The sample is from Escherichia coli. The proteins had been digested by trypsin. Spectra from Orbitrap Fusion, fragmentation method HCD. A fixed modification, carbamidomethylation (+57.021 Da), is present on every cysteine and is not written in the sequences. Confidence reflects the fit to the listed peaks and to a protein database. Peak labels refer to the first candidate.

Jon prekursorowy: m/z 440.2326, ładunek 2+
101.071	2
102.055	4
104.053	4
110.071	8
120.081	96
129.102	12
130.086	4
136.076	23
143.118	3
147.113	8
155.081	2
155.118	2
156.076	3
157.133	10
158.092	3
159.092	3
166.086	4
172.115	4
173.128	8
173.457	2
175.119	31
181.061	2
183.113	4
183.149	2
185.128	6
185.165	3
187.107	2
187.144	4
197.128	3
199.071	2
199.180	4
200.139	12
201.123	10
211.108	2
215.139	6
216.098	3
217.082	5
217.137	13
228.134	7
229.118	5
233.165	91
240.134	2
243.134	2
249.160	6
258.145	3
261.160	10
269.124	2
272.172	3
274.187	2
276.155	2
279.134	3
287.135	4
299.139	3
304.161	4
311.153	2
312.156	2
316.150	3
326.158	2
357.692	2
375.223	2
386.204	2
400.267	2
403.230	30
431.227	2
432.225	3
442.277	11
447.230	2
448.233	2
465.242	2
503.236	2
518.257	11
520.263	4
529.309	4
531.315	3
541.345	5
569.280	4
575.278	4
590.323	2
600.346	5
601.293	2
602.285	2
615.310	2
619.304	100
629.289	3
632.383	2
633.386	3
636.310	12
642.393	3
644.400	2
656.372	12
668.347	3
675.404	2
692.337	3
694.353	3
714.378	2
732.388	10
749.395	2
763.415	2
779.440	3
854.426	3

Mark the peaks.
175.119 [y1], 304.161 [y2], 403.230 [y3], 518.257 [y4], 619.304 [y5], 732.388 [y6], 261.160 [b2], 158.092 [y1-NH3], 287.135 [y2-NH3], 386.204 [y3-NH3], 601.293 [y5-H2O], 714.378 [y6-H2O], 357.692 [y6-H2O 2+], 233.165 [a2], 431.227 [parent-H2O 2+], 187.144 [internal IT-CO], 197.128 [internal IT-H2O], 199.071 [internal TD-H2O], 201.123 [internal VE-CO], 211.108 [internal VE-H2O], 215.139 [internal IT], 217.082 [internal TD], 229.118 [internal VE], 316.150 [internal TDV], 102.055 [immonium E], 120.081 [immonium F]

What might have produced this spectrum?
1) FITDVER [confident]

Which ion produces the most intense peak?
Assignment for m/z 619.304: y5, i.e. the last 5 residues (TDVER), charge 1+.

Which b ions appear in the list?
b2.

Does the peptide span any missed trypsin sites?
Zero missed sites.

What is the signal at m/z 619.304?
m/z 619.304 = y5; the last 5 residues (TDVER), charge 1+.